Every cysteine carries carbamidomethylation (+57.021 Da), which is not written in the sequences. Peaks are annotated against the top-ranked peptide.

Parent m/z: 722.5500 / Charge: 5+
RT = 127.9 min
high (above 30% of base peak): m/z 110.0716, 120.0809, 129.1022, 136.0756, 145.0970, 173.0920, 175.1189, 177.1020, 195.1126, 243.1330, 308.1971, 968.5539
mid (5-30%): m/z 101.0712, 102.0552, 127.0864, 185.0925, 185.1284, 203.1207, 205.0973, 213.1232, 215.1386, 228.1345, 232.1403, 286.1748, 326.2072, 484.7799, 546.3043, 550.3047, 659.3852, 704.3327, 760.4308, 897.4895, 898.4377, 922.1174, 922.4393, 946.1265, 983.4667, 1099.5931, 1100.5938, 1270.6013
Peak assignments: imm E 102.0552, imm H 110.0716, imm F 120.0809, a2 145.0970, b2 173.0920, y1 175.1189, b3 286.1748, y5 546.3043, y6 659.3852, y12^2+ 704.3327, y7 760.4308, y8 897.4895, y23^3+ 898.4377, y24^3+ 922.1174, y11 1270.6013
What it could be: {"TALEMVQ[Deamidated]AAGTDRHCVTFVLHEEDHTLGNSLR": "70%", "TALEMVQAAGTDRHCVTFVLHEEDHTLGNSLR at M+1": "20%"}
Measured neutral mass: 3607.714 Da

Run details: The sample was obtained from Homo sapiens. Recorded for this sample: material: peripheral blood mononuclear cells; treatment: inflammatory stimulation; extract: nuclear proteins; method: Q Exactive LC-MS/MS. Protease: trypsin. Fragmentation technique: HCD.